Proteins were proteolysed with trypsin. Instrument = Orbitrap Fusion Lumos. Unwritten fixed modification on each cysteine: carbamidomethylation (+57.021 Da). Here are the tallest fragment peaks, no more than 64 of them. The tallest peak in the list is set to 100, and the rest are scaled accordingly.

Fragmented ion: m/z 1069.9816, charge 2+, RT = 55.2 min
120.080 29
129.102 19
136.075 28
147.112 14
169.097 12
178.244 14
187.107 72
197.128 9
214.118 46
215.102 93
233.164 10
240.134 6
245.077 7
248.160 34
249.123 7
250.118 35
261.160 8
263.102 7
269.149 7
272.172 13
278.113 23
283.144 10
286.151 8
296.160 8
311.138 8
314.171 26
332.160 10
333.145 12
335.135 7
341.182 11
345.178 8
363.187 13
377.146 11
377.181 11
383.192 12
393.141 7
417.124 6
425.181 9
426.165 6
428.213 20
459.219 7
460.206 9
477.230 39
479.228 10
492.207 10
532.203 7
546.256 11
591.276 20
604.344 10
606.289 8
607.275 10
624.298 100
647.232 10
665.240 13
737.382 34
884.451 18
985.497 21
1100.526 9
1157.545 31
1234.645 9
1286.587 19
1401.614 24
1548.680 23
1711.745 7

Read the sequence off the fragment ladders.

Charge 2+ and m/z 1069.9816 put the neutral mass of the precursor at 2137.949 Da.

y ladder (C-terminus first), start = water + proton (19.018):
y1 147.112: +128.094 = K
y2 248.160: +101.048 = T
y3 363.187: +115.027 = D
y4 477.230: +114.043 = N
y5 624.298: +147.068 = F
y6 737.382: +113.084 = L/I
y7 884.451: +147.069 = F
y8 985.497: +101.046 = T
y9 1100.526: +115.029 = D
y10 1157.545: +57.019 = G
y11 1286.587: +129.042 = E
y12 1401.614: +115.027 = D
y13 1548.680: +147.066 = F
y14 1711.745: +163.065 = Y
Subtracting the last y ion from MH+: 427.21 = a gap (residues unknown)

The b-ion series, read from the N-terminus, with a start of 1.007 (one proton):
b2 215.102: +214.095 = tentatively D + V, order unknown
b3 314.171: +99.069 = V
b4 428.213: +114.042 = N
b5 591.276: +163.063 = Y

What the steps support is <214.095>VNYFDEGDTFLFNDTK; they leave the rest open. Leu and Ile weigh the same, so both are written L.

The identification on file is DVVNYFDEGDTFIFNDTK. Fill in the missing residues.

The gap of 214.095 is DV, calculated 214.095.
The peptide's calculated mass is 2137.948 Da.

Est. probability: 0.99
Peaks accounted for: 120.080 [imm(F)], 129.102 [y1-H2O], 136.075 [imm(Y)], 147.112 [y1], 187.107 [a2], 214.118 [internal VN], 215.102 [b2], 233.164 [internal FI-CO], 245.077 [internal DE], 248.160 [y2], 249.123 [internal TF], 250.118 [internal NY-CO], 261.160 [internal FI], 263.102 [internal FD], 278.113 [internal NY], 283.144 [internal YF-CO], 296.160 [b3-H2O], 311.138 [internal YF], 314.171 [b3], 345.178 [y3-H2O], 363.187 [y3], 377.146 [internal FND], 377.181 [internal VNY], 417.124 [internal DEGD], 425.181 [internal NYF], 426.165 [internal YFD], 428.213 [b4], 459.219 [y4-H2O], 460.206 [y4-NH3], 477.230 [y4], 591.276 [b5], 606.289 [y5-H2O], 607.275 [y5-NH3], 624.298 [y5], 737.382 [y6], 884.451 [y7], 985.497 [y8], 1100.526 [y9], 1157.545 [y10], 1286.587 [y11], 1401.614 [y12], 1548.680 [y13], 1711.745 [y14]